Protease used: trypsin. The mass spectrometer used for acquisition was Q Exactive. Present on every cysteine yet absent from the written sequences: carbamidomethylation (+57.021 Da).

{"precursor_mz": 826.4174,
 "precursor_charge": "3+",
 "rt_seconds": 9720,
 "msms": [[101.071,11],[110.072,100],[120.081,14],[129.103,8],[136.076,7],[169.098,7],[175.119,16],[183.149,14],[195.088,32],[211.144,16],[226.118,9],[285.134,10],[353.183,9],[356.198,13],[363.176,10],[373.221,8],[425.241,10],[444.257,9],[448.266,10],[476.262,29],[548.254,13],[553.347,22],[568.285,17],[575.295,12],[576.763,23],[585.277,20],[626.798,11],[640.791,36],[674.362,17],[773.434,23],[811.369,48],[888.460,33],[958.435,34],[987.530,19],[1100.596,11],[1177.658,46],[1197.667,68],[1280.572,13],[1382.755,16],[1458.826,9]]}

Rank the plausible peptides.
AGARPDQDFHGQPLVDVVMAPTR [99%]

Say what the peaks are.
m/z 110.07: imm H
m/z 1197.67: y11
m/z 811.37: b8
m/z 640.79: b12++
m/z 958.44: b9
m/z 888.46: y8
m/z 195.09: internal-HG
m/z 773.43: y7
m/z 576.76: b11++
m/z 987.53: y9
m/z 568.29: b6
m/z 674.36: y6
m/z 1382.76: y13
m/z 211.14: internal-PL
m/z 175.12: y1
m/z 183.15: internal-PL-CO
m/z 120.08: imm F
m/z 356.20: b4
m/z 1280.57: b12
m/z 548.25: b10++
m/z 575.30: y5
m/z 101.07: a2
m/z 285.13: internal-FH
m/z 425.24: internal-PLVD
m/z 444.26: y4
m/z 226.12: internal-QP
m/z 373.22: y3
m/z 169.10: internal-AP

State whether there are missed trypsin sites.
There are none.

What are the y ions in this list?
y1, y3, y4, y5, y6, y7, y8, y9, y11 and y13.